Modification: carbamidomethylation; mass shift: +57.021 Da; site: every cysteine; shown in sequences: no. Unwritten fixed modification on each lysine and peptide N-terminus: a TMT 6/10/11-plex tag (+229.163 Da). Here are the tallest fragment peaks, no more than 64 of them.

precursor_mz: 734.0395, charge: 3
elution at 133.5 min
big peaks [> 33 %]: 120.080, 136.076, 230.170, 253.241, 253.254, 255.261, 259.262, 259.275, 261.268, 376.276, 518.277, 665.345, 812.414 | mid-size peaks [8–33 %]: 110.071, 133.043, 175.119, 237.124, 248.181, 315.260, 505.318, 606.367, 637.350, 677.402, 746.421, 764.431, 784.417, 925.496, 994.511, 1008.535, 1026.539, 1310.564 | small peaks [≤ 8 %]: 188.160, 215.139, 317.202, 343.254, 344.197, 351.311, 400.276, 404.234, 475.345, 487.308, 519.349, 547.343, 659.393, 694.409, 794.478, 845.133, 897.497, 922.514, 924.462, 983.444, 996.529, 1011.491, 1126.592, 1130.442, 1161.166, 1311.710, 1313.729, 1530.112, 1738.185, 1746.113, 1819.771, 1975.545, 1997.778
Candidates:
1. SSNFFLTYSCSATEK [firm, 99%]
Precursor mass error: +2.0 ppm; Cleavages seen: 14 of 14; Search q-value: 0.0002; Protein: Uncharacterized protein (MGAL_10B086024, A0A8B6DCX7); Species: Mytilus galloprovincialis; Precursor neutral mass: 2199.097 Da; Order not fixed by the main ion series: none
Matched peaks: 120.08 [F immonium] | 665.35 [b4] | 230.17 [tag ion] | 812.41 [b5] | 518.28 [b3] | 136.08 [Y immonium] | 376.28 [y1] | 637.35 [a4] | 784.42 [a5] | 925.50 [b6] | 1008.54 [b7-H2O] | 606.37 [y3] | 133.04 [C(cam) immonium] | 505.32 [y2] | 764.43 [y5] | 746.42 [y5-H2O] | 677.40 [y4] | 1026.54 [b7] | 659.39 [y4-H2O] | 897.50 [a6] | 404.23 [b2] | 215.14 [int LT] | 1011.49 [y7] | 317.20 [b1] | 487.31 [y2-H2O] | 924.46 [y6]

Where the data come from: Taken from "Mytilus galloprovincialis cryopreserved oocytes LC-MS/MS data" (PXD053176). The sample originates from Mytilus galloprovincialis. The sample: material: oocytes; multiplexed conditions: seawater control, DMSO 1.5 M, ethylene glycol 1.5 M, each cryoprotectant with flash freezing or monitored slow freezing; fraction: 6. The digestion used trypsin. The data come from LTQ Orbitrap Elite.